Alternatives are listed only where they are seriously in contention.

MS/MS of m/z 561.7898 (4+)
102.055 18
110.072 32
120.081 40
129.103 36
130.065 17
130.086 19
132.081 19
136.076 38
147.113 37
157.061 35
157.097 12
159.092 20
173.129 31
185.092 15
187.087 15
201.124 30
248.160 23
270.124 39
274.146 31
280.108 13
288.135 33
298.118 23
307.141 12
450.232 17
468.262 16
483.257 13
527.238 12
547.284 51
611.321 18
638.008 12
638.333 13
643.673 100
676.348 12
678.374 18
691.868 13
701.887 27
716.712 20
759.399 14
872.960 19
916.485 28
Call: EWPSNLDLRKELSEPSSTR (90%)
PTMs: none
Intensity explained: 51%
From protein: Carbamoyl-phosphate synthase [ammonia], mitochondrial (CPS1, P31327)
Position in protein: 832-850
Taxon: Homo sapiens
Assignments: [(102.055, "a1"), (157.097, "PS-CO internal"), (159.092, "immonium W"), (173.129, "LS-CO internal"), (185.092, "PS internal"), (201.124, "LS internal"), (274.146, "y5^2"), (288.135, "a2"), (298.118, "b2-H2O"), (450.232, "y4"), (468.262, "y12^3"), (547.284, "y5"), (611.321, "y16^3"), (643.673, "y17^3"), (701.887, "y12^2"), (759.399, "y13^2"), (872.960, "y15^2"), (916.485, "y16^2")]

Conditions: Organism(s): Homo sapiens. Experimental condition: method: Q Exactive, LC-MS/MS. The digest was prepared with trypsin. Fragmented by HCD.